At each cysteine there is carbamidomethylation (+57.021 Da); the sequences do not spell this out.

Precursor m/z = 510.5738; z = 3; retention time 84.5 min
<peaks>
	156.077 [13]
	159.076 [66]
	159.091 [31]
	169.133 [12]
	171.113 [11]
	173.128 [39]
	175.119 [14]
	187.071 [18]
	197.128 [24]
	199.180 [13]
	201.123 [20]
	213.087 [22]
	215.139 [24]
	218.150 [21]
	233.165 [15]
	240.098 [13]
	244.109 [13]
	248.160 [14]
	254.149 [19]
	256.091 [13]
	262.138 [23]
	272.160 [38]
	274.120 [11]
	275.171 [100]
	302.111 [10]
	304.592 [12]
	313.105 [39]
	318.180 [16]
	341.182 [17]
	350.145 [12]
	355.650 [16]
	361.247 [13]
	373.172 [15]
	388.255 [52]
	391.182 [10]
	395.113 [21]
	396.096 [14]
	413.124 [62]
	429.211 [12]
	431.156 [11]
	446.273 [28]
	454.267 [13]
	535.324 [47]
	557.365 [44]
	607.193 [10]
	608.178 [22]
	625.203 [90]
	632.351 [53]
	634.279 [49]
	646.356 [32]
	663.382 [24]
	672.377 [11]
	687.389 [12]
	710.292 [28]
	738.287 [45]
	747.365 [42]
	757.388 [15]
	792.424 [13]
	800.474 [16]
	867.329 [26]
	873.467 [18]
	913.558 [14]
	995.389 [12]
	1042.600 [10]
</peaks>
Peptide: CDHPDIEQFIGAK (prob. 99%)
Molecular formula: C66H100N18O22S | Theoretical neutral mass: 1528.6980 Da | Error: +1.0 ppm | Explained intensity: 42% | Observed mass: 1528.700 Da | Order taken from the database: C1-H3, P4-D5, A12-K13
Assignments: 275.171 -> y_3, 625.203 -> b_5, 413.124 -> b_3, 388.255 -> y_4, 535.324 -> y_5, 738.287 -> b_6, 313.105 -> b_5++, 646.356 -> y_6-NH3, 710.292 -> a_6, 867.329 -> b_7, 663.382 -> y_6, 395.113 -> b_3-H2O, 218.150 -> y_2, 201.123 -> y_2-NH3, 318.180 -> int. FIG, 792.424 -> y_7, 350.145 -> int. DHP, 995.389 -> b_8, 607.193 -> b_5-H2O
Another precursor seems to contribute: TGLLGWEDK [z=2] - 159.076 -> b_2, 262.138 -> y_2, 272.160 -> b_3, 391.182 -> y_3, 634.279 -> y_5, 747.365 -> y_6, 757.388 -> b_7

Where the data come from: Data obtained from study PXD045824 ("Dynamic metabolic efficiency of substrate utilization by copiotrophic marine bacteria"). Species in the dataset: Alteromonas macleodii and Ruegeria pomeroyi DSS-3. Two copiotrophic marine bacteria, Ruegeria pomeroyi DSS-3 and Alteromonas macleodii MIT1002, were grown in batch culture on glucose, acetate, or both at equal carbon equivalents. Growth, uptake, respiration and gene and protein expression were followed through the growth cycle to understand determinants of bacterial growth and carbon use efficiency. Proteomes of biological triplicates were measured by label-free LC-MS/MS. Conditions of this sample: strain: DSS-3; material: cells; medium: glucose + acetate. enzyme=trypsin. The instrument in this experiment was Orbitrap Fusion.